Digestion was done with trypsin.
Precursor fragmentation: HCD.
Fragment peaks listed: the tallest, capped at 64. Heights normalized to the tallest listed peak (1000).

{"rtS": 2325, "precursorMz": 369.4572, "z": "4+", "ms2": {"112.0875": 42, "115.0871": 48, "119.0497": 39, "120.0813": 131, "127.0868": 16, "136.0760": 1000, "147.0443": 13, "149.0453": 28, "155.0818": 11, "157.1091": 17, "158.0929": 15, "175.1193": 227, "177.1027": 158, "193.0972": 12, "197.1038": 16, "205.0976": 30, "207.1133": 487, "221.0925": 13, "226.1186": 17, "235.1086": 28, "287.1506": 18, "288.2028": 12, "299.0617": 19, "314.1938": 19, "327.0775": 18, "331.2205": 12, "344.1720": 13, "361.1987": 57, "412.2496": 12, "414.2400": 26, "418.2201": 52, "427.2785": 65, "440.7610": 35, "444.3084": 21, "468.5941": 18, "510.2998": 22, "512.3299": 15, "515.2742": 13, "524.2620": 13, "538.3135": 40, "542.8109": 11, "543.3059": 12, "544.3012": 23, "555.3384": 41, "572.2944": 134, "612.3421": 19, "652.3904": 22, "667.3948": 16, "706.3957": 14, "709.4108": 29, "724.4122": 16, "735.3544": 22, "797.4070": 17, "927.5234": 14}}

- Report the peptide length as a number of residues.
  It has 13 residues.

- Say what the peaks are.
  175.1193 (y1 +R); 331.2205 (y2 +R); 444.3084 (y3 +L); 412.2496 (y7²⁺); 440.7610 (y8²⁺ +G); 414.2400 (y11³⁺ +GFR); 468.5941 (y12³⁺ +Y); 235.1086 (b2 +AY); 157.1091 (y1-H2O); 158.0929 (y1-NH3); 314.1938 (y2-NH3); 427.2785 (y3-NH3); 555.3384 (y4-NH3); 652.3904 (y5-NH3); 709.4108 (y6-NH3); 510.2998 (y9-NH3²⁺); 612.3421 (y11-NH3²⁺); 207.1133 (a2); 127.0868 (int. GP-CO); 155.0818 (int. GP); 177.1027 (int. GF-CO); 193.0972 (int. YG-CO); 205.0976 (int. GF); 221.0925 (int. YG); 226.1186 (int. PQ); 361.1987 (int. GFR); 418.2201 (int. GFRG); 524.2620 (int. YGFR); 112.0875 (imm. R-NH3); 120.0813 (imm. F); 136.0760 (imm. Y)

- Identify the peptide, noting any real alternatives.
  AYGFRGPGPQLRR
How sure: firm

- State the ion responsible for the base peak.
  m/z 136.0760 represents imm. Y, namely the immonium ion of tyrosine.